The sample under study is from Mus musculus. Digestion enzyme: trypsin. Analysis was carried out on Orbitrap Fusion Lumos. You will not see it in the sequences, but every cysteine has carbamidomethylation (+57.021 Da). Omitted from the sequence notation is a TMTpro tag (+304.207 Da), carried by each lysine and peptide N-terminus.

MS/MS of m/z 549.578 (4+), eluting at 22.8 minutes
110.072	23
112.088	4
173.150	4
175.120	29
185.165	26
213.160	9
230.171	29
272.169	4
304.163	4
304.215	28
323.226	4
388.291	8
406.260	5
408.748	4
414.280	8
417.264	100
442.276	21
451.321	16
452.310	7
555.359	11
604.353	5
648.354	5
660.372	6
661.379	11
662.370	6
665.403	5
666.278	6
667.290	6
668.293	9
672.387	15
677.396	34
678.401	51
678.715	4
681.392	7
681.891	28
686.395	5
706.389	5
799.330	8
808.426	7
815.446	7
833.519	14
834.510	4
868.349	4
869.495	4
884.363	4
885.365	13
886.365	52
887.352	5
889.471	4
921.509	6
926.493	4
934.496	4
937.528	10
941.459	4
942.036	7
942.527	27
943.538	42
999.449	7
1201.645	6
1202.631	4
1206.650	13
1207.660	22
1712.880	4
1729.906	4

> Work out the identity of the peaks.
175.120: y1, 304.215: y2^2, 833.519: y4, 417.264: y4^2, 442.276: b1, 555.359: b2, 686.395: b3, 815.446: b4, 681.891: b6^2, 408.748: y4-NH3^2, 414.280: a1, 808.426: int(MEKD), 110.072: imm H, 112.088: imm R-NH3

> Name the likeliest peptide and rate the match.
HLMEKDPEKR (confident)

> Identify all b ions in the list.
b1, b2, b3, b4 and b6.

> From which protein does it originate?
Calcium/calmodulin-dependent protein kinase type 1 (Camk1, Q91YS8), residues 255 to 264.

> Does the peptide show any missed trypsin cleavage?
2 (after K5 and K9).